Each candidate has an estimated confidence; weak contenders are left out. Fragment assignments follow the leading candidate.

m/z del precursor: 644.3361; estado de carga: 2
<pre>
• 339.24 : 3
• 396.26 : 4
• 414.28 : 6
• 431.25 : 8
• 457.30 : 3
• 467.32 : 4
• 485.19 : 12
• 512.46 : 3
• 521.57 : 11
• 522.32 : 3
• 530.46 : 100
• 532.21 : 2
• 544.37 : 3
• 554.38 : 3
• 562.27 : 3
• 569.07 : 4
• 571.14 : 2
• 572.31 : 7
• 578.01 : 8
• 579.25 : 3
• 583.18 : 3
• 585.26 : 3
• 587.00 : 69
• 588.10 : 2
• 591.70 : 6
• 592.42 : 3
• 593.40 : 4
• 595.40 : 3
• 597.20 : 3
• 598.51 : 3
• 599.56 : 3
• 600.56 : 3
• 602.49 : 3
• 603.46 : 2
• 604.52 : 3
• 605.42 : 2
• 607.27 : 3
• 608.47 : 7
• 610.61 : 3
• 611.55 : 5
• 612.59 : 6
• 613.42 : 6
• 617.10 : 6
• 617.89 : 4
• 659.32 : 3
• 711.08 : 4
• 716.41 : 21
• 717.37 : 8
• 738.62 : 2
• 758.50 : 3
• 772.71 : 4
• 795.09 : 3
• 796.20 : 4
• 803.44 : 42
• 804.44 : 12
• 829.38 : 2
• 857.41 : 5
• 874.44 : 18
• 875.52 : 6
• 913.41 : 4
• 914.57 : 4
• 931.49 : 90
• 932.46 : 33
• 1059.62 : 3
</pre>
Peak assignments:
339.24: b3-H2O
396.26: b4-H2O
431.25: y3
457.30: a5
467.32: b5-H2O
485.19: b5
521.57: y10-H2O++
530.46: y4 or y10++
544.37: a6
554.38: b6-H2O
572.31: b6
587.00: y11++
659.32: y5
716.41: y6
717.37: y6 iso1
758.50: b8
803.44: y7
804.44: y7 iso1
874.44: y8
875.52: y8 iso1
931.49: y9
932.46: y9 iso1
1059.62: y10
First choice: DLKGASGEVQQR 99%
Mods: none
Calculated monoisotopic mass: 1286.6579 Da
Cleavages seen: 9 of 11
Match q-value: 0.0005
Protein: Phospholipid-transporting ATPase DNF1 (DNF1, P32660)
Residues: 754-765
Species: Saccharomyces cerevisiae

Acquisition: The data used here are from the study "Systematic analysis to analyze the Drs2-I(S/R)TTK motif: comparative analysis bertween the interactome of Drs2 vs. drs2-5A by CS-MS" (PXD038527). The sample analysed here came from Saccharomyces cerevisiae. The study examines which proteins bind the ISTTK motif in the N-terminal tail of the yeast flippase Drs2. GFP pull-downs after in vivo DSSO crosslinking compare the interactome of Drs2-GFP with that of the drs2-5A-GFP mutant (ISTTK replaced by AAAAA). Recorded for this sample: material: cells; treatment: DSSO crosslinking 2.5 mM; extract: GFP-Trap pull-down. Protein cleavage by trypsin. Spectra were acquired by CID fragmentation; the instrument was LTQ Orbitrap Velos. MS2 resolution: low (0.5 m/z tolerance).